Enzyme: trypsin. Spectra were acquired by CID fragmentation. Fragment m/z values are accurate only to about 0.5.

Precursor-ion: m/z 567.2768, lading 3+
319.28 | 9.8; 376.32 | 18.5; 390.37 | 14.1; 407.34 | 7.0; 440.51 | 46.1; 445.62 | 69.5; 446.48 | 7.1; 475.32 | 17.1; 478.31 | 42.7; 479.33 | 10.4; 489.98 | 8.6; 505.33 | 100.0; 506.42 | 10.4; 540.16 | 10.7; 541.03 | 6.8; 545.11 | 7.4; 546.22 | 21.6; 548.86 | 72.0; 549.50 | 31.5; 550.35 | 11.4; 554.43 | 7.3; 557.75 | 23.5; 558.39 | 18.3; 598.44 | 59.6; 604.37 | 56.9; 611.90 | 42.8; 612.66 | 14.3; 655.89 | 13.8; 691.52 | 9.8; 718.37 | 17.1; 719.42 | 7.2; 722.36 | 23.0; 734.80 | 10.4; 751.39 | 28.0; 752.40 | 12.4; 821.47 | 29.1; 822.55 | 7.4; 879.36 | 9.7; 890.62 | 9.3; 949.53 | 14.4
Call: KYDAPFVQM[Oxidation]VDASGR - 0.99
Elemental formula: C74H114N20O24S | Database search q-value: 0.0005 | From protein: Isoleucine--tRNA ligase (ileS, A0A1M6B3W7) | Taxon: Butyrivibrio fibrisolvens
Annotated peaks:
319.28 | 9.8 <y3>; 376.32 | 18.5 <y7++>; 390.37 | 14.1 <y4>; 407.34 | 7.0 <b3>; 440.51 | 46.1 <y8++>; 445.62 | 69.5 <unknown>; 446.48 | 7.1 <unknown>; 475.32 | 17.1 <b8++>; 478.31 | 42.7 <b4>; 479.33 | 10.4 <b4 isotope>; 489.98 | 8.6 <y9++>; 505.33 | 100.0 <y5>; 506.42 | 10.4 <y5 isotope>; 540.16 | 10.7 <unknown>; 541.03 | 6.8 <unknown>; 545.11 | 7.4 <unknown>; 546.22 | 21.6 <unknown>; 548.86 | 72.0 <b9++>; 549.50 | 31.5 <unknown>; 550.35 | 11.4 <unknown>; 554.43 | 7.3 <y10-H2O++>; 557.75 | 23.5 <unknown>; 558.39 | 18.3 <b5-NH3>; 598.44 | 59.6 <b10++>; 604.37 | 56.9 <y6>; 611.90 | 42.8 <y11++>; 612.66 | 14.3 <unknown>; 655.89 | 13.8 <b11++>; 691.52 | 9.8 <b12++>; 718.37 | 17.1 <unknown>; 719.42 | 7.2 <unknown>; 722.36 | 23.0 <b6>; 734.80 | 10.4 <b13++>; 751.39 | 28.0 <y7>; 752.40 | 12.4 <y7 isotope>; 821.47 | 29.1 <b7>; 822.55 | 7.4 <b7 isotope>; 879.36 | 9.7 <y8>; 890.62 | 9.3 <unknown>; 949.53 | 14.4 <b8>